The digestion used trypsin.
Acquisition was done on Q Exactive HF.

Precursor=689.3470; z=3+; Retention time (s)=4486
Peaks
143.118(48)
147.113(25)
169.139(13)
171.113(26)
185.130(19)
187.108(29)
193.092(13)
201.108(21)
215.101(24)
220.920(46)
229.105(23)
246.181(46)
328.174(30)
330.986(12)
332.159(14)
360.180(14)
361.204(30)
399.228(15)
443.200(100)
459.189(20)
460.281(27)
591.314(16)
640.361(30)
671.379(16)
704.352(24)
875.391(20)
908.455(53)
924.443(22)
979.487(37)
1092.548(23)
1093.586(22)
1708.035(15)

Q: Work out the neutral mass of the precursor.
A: Take the m/z, subtract 1.00728, multiply what remains by 3, and you get 2065.019 Da.

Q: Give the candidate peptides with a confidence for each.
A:
1. GLVESM[Oxidation]ANGVLAGYPMVDVK [0.99]

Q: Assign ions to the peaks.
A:
147.113	y_1
246.181	y_2
361.204	y_3
460.281	y_4
591.314	y_5
908.455	y_8
979.487	y_9
171.113	b_2
399.228	b_4
875.391	b_9
143.118	a_2

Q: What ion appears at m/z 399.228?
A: The ion b_4 gives the peak at m/z 399.228; it corresponds to the first 4 residues (GLVE), charge 1+.